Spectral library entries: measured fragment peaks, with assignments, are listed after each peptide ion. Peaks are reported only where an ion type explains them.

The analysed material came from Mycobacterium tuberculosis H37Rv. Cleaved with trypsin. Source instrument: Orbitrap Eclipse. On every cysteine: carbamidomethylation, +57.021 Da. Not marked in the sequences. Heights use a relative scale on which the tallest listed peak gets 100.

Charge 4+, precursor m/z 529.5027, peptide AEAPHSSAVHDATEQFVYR
110.071	28 "imm H"
120.081	60 "imm F"
136.076	10 "imm Y"
158.092	7 "y1-NH3"
173.092	45 "a2"
175.119	35 "y1"
201.087	33 "b2"
235.119	21 "internal-PH"
253.093	10 "internal-HD"
321.156	23 "y2-NH3"
338.183	82 "y2"
437.251	95 "y3"
551.749	35 "b11(2+)"
584.320	100 "y4"
587.268	28 "b12(2+)"
593.269	10 "b6"
615.295	9 "y16(3+)"
628.786	39 "b13-H2O(2+)"
637.792	17 "b13(2+)"
680.300	7 "b7"
693.309	16 "b14-H2O(2+)"
695.352	23 "y5-NH3"
702.314	22 "b14(2+)"
712.379	24 "y5"
751.338	11 "b8"
766.341	18 "b15(2+)"
805.377	8 "y14(2+)"
841.419	9 "y6"
850.403	13 "b9"
925.439	8 "y7-NH3"
942.463	12 "y7"
996.475	8 "y8-NH3"
1013.501	10 "y8"
1128.527	11 "y9"
Confidence: 0.99